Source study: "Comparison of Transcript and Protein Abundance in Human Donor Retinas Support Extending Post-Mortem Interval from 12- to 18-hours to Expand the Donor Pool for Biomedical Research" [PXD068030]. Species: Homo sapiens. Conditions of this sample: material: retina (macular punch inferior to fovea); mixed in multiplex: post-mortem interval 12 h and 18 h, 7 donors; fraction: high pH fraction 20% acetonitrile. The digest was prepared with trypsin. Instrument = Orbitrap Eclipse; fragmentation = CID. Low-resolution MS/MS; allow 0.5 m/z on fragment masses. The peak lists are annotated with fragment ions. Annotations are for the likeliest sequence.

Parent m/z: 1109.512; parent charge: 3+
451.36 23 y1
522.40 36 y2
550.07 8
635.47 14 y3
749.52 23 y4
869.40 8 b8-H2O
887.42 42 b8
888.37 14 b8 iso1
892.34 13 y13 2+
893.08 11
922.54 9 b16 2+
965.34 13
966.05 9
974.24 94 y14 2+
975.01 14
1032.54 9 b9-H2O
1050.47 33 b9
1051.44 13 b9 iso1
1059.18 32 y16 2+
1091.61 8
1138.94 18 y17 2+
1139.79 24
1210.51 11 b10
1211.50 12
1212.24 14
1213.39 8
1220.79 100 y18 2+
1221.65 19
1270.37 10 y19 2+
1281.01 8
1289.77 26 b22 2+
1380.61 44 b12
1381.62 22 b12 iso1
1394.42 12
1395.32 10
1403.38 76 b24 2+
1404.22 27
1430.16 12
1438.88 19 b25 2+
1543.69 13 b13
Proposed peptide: TLDPDDMVYC(+57.02)GIYDNALDNDNYNLAK(+304.21), fairly high
Elemental formula: C137[13C]7H217N33[15N]2O51S2; Matched intensity: 77%; Protein: Glycogen debranching enzyme (AGL, P35573); Observed mass: 3325.514 Da; Stretches of unproven order: T1-M7, G11-I12, D14-A16, L17-Y22